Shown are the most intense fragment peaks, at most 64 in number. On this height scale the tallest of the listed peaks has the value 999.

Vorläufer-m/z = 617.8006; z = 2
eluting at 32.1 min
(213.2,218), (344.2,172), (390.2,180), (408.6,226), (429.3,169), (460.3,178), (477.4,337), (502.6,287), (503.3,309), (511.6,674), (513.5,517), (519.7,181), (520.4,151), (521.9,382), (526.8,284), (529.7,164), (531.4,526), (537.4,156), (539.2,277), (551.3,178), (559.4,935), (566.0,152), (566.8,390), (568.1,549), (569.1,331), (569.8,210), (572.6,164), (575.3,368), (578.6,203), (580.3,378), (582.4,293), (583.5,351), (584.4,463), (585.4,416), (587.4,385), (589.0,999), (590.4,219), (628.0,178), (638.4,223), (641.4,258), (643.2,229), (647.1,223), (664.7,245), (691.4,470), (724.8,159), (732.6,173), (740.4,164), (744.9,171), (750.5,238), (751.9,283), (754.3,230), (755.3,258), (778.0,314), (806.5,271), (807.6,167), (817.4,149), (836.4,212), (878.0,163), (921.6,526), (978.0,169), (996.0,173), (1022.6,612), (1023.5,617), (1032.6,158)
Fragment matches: 390.2 y4, 477.4 y5, 691.4 y7, 806.5 y8, 921.6 y9, 1022.6 y10, 213.2 b2, 429.3 b4, 460.3 y5-NH3, 641.4 b6-H2O, 740.4 b7-H2O, 807.6 y8 isotope
Suggested sequence: VLTDDDVSSGAR (99%)
Modifications: none
Formula: C49H83N15O22
Calculated mass: 1233.5837 Da
Matched intensity: 18%
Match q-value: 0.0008
Observed mass: 1233.587 Da

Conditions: Sample from Haloferax volcanii. Sample conditions: material: cytoplasmic extract, nickel affinity eluate; extract: His6-tag co-affinity isolation, tryptic digest. Peptides were generated by digestion with trypsin. The spectra come from LTQ Orbitrap Velos, and fragmentation was by CID. The fragment scans are low resolution (about ±0.5 m/z).